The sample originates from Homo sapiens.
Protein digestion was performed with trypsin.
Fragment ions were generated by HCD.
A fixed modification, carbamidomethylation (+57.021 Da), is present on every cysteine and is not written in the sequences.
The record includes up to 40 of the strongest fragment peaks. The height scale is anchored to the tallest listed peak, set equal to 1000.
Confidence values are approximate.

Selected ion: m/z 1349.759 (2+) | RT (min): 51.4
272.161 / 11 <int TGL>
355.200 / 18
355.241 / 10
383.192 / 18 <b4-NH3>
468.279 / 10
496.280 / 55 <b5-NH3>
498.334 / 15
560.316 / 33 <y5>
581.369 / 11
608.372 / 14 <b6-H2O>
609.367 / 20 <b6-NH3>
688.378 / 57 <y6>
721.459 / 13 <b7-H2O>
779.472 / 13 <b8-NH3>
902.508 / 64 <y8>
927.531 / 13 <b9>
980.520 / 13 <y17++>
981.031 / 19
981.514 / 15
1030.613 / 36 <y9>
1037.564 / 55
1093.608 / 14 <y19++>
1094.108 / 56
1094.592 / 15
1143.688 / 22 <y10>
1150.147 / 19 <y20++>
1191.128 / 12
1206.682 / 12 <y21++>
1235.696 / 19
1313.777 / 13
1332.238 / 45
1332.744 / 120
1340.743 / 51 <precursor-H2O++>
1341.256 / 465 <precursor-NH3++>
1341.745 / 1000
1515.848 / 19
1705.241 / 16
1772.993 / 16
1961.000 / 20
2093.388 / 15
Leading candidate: QTGLLLLGMKENQELKTIQANLSR
How sure: 90%
Alternatives: none close
Modified residues: none; Calculated mass: 2697.4847 Da; Cleavages seen: 10 of 23; From protein: Peroxisomal sarcosine oxidase (PIPOX, Q9P0Z9); Position in protein: 89-112; Order not shown by the fragments: Q1-G3, G8-M9, K10-E14, T17-I18, A20-R24